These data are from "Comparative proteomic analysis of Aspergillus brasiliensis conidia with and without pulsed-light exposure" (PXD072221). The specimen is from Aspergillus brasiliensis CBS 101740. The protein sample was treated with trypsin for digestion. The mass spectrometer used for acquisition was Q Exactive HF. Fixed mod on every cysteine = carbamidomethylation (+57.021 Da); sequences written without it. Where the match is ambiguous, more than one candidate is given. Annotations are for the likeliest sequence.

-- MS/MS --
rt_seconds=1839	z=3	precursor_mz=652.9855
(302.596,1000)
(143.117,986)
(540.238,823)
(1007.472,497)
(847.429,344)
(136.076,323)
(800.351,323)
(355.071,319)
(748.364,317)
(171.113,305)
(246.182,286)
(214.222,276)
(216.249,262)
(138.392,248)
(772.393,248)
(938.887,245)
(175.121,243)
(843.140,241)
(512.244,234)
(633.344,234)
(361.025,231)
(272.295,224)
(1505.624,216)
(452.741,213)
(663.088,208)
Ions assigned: Imm-Y = 136.076, a(2) = 143.117, b(2) = 171.113, y(2) = 246.182, y(5) = 633.344, y(6) = 748.364, y(7) = 847.429, y(8) = 1007.472
Ranking: {"GIQHIHTYCVDNCLVK": 0.90}
Modified residues: only the fixed ones
Formula: C84H133N25O25S2
Monoisotopic mass: 1955.9346 Da
Precursor mass error: +0.0 ppm
Share of listed intensity explained: 37%
Source protein: UDP-N-acetylglucosamine diphosphorylase (ASPBRDRAFT_48891, A0A1L9U4I9)
Position in protein: 267-282
Organism: Aspergillus brasiliensis
Order not shown by the fragments: G1-I2, Q3-Y8, N12-L14, V15-K16